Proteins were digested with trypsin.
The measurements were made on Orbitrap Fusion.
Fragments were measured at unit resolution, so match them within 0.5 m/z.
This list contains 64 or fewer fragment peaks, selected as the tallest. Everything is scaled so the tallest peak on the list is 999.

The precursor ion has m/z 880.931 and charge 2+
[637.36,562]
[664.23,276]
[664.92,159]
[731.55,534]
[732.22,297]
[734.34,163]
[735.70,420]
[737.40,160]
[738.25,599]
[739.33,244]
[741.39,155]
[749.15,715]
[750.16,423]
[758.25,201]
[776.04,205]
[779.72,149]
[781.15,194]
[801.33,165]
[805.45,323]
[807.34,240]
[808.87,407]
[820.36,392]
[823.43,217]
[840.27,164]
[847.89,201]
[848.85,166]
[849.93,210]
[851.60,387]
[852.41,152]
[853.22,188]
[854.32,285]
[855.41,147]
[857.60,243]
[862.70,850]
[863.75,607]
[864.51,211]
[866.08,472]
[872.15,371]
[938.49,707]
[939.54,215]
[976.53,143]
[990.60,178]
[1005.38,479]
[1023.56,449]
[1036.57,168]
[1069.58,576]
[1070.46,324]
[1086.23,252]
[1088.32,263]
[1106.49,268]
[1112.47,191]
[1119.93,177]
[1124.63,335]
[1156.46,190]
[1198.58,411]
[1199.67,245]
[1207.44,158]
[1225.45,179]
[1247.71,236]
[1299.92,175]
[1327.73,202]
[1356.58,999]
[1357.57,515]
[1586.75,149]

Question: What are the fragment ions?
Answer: 637.36 is y5, 738.25 is y6, 851.60 is y7, 938.49 is y8, 1069.58 is y9, 1198.58 is y10, 1356.58 is y12, 735.70 is y13^2, 808.87 is y14^2, 823.43 is b8, 1023.56 is b10, 1124.63 is b11, 1225.45 is b12, 1586.75 is b15, 805.45 is b8-H2O, 1106.49 is b11-H2O, 1207.44 is b12-H2O, 664.23 is a7, 872.15 is parent-H2O^2, 739.33 is y6 M+1, 852.41 is y7 M+1, 939.54 is y8 M+1, 1070.46 is y9 M+1, 1199.67 is y10 M+1, 1357.57 is y12 M+1

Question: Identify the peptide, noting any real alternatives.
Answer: GSFIGTEMSLTTTLM[Oxidation]R
Probability correct: 99%

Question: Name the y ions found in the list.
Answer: y5, y6, y7, y8, y9, y10, y12, y13 and y14.